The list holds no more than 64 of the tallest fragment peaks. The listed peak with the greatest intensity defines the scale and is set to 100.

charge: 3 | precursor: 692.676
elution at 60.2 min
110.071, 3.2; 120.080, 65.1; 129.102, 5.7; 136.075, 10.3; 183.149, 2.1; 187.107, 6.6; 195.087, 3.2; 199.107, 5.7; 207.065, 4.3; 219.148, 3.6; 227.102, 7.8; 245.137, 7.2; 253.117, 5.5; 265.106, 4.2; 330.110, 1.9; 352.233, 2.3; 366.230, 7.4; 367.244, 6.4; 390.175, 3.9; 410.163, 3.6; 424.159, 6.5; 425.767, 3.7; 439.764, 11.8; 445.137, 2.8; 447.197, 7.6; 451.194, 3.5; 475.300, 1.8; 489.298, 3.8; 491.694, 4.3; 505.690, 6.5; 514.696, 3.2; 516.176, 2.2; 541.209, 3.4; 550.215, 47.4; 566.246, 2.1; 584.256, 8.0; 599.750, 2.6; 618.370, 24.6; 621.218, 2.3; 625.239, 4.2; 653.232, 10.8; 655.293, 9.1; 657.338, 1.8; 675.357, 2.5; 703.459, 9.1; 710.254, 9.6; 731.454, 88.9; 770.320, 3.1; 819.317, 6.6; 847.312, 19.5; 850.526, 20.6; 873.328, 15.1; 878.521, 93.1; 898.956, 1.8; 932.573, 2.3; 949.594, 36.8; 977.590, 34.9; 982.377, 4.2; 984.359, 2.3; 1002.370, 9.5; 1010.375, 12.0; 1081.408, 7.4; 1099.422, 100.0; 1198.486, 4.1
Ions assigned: 253.117 y2, 390.175 y3, 447.197 y4, 584.256 y5, 655.293 y6, 770.320 y7, 873.328 y8, 1002.370 y9, 1099.422 y10, 550.215 y10^2, 1198.486 y11, 599.750 y11^2, 367.244 b3, 618.370 b6, 731.454 b7, 366.230 b7^2, 878.521 b8, 439.764 b8^2, 977.590 b9, 489.298 b9^2, 984.359 y9-H2O, 1081.408 y10-H2O, 541.209 y10-H2O^2, 703.459 a7, 850.526 a8, 949.594 a9, 195.087 int. HG, 199.107 int. PE-CO, 227.102 int. PE, 330.110 int. PEC, 445.137 int. PECD, 516.176 int. PECDA, 653.232 int. PECDAH, 110.071 imm. H, 120.080 imm. F, 136.075 imm. Y
Top hit: RPIPPGLFVPECDAHGHYA
Estimated confidence: 99%
Chemical formula: C95H138N26O25S
Calculated mass: 2075.0047 Da
Bonds covered: 13 of 18
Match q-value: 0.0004
Protein match: Nidogen-1 (NID1, P14543)
Location: 867-885
Taxon: Homo sapiens
Measured neutral mass: 2075.006 Da

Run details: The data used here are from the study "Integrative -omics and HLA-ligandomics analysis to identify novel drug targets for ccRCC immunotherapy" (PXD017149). The sample under study is from Homo sapiens. Conditions of this sample: material: tumor tissue; clinical group: clear cell renal cell carcinoma; extract: HLA class II peptides (Tü39 and L243 immunoprecipitation). Which protease was used? None; the peptides were measured undigested. Instrument: LTQ Orbitrap (fragmentation by HCD).